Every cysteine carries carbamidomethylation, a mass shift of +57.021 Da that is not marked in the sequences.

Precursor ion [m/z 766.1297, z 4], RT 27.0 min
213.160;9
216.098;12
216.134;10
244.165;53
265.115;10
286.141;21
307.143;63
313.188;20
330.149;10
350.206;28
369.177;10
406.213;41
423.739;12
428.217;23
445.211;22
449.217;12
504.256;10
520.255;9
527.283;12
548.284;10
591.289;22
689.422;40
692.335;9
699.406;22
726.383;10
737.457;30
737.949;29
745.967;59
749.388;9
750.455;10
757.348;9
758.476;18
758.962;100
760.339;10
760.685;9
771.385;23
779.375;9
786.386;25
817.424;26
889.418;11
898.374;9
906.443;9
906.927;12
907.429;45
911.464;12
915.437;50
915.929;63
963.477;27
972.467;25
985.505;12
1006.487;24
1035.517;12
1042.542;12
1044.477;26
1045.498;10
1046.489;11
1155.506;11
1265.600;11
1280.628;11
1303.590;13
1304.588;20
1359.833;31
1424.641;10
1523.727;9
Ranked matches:
* [Carbamyl]-GGKYAATSQVLLPSKDVMQGTDEHVVCK (confidence 99%)
Modifications: carbamylation on the N-terminus; Theoretical neutral mass: 3060.5009 Da; Intensity explained: 38%; Protein: Immunoglobulin heavy constant mu (IGHM, P01871); Neutral mass: 3060.490 Da
Peak identities: 307.143 = y(2) | 406.213 = y(3) | 771.385 = y(6) | 1044.477 = y(9) | 1303.590 = y(11) | 915.437 = y(16)(2+) | 449.217 = b(4) | 520.255 = b(5) | 591.289 = b(6) | 692.335 = b(7) | 779.375 = b(8) | 907.429 = b(9) | 1006.487 = b(10) | 972.467 = b(27)(3+) | 1155.506 = y(10)-NH3 | 906.927 = y(16)-NH3(2+) | 963.477 = y(17)-NH3(2+) | 889.418 = b(9)-H2O | 445.211 = b(9)-H2O(2+) | 313.188 = internal-PSK | 428.217 = internal-PSKD | 527.283 = internal-PSKDV

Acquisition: Organism(s): Homo sapiens. Experimental condition: material: lung tissue; clinical group: lung squamous cell carcinoma tumor; method: label-free LC-MS/MS, Q Exactive, basic reversed-phase fractionation; fraction: bRPLC fraction 12. The sample was digested using trypsin. Which fragmentation method? HCD.